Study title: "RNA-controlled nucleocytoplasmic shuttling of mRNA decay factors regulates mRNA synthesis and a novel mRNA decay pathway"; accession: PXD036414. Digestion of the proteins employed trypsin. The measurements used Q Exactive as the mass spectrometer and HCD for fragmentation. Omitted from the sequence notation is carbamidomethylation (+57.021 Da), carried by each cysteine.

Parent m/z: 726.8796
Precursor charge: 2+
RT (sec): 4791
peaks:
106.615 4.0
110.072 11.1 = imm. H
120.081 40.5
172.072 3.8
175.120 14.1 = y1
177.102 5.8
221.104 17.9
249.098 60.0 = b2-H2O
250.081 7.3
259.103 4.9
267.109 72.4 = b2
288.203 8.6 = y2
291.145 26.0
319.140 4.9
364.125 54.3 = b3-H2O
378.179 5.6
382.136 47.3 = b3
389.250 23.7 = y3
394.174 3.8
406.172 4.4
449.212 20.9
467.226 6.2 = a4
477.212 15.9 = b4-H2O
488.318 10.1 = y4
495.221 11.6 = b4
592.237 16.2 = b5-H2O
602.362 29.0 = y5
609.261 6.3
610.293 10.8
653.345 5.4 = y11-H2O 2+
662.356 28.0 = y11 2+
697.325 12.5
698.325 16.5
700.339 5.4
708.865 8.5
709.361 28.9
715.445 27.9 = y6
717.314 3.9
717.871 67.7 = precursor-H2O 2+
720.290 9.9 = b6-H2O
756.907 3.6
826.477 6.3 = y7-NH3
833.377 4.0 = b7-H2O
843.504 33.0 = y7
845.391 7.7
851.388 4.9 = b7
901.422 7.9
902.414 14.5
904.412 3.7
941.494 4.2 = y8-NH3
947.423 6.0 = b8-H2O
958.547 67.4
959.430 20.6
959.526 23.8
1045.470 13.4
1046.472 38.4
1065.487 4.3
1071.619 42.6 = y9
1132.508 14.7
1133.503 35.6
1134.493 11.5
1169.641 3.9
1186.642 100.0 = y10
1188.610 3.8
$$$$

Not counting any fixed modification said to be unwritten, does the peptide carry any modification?
No, none.

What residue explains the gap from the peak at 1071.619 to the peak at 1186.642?
Gap: 115.023 | Match: aspartate (D) | Residue mass: 115.027

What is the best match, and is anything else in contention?
EHDIDQLNVTLR
Confidence: 99%

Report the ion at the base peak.
The peak at m/z 1186.642 is assigned to y10, which represents the last 10 residues (DIDQLNVTLR), charge 1+.

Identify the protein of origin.
RNA polymerase II-associated protein 1 (PAF1, P38351), residues 325 to 336.

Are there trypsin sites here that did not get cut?
Zero missed sites.